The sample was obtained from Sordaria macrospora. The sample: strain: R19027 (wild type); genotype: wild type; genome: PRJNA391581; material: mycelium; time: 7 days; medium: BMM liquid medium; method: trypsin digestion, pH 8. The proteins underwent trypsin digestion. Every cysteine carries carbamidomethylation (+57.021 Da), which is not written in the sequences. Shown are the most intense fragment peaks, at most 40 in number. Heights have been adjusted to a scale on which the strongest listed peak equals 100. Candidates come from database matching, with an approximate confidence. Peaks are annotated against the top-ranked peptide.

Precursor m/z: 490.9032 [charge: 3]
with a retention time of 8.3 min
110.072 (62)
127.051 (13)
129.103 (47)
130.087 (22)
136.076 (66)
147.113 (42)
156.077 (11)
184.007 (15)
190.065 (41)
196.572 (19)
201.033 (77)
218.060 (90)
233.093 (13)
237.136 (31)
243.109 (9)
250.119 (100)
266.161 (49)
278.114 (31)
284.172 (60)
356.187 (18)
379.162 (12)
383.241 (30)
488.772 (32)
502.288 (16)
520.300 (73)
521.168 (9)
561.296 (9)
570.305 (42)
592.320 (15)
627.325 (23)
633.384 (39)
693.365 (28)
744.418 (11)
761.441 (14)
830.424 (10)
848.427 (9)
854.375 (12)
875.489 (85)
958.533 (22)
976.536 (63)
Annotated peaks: {"147.113": "y1", "284.172": "y2", "383.241": "y3", "520.300": "y4", "633.384": "y5", "761.441": "y6", "875.489": "y7", "976.536": "y8", "488.772": "y8++", "570.305": "y9++", "627.325": "y10++", "218.060": "b2", "129.103": "y1-H2O", "130.087": "y1-NH3", "266.161": "y2-H2O", "502.288": "y4-H2O", "744.418": "y6-NH3", "958.533": "y8-H2O", "561.296": "y9-H2O++", "190.065": "a2", "237.136": "internal HV", "243.109": "internal NQ", "250.119": "internal NY-CO", "278.114": "internal NY", "379.162": "internal NYT", "110.072": "imm H", "136.076": "imm Y"}
Best candidate: GCNYTNQIHVHK (0.99)
Formula: C62H95N21O19S; Calculated monoisotopic mass: 1469.6834 Da; Error: +3.0 ppm; Share of listed intensity explained: 82%; Species: Sordaria macrospora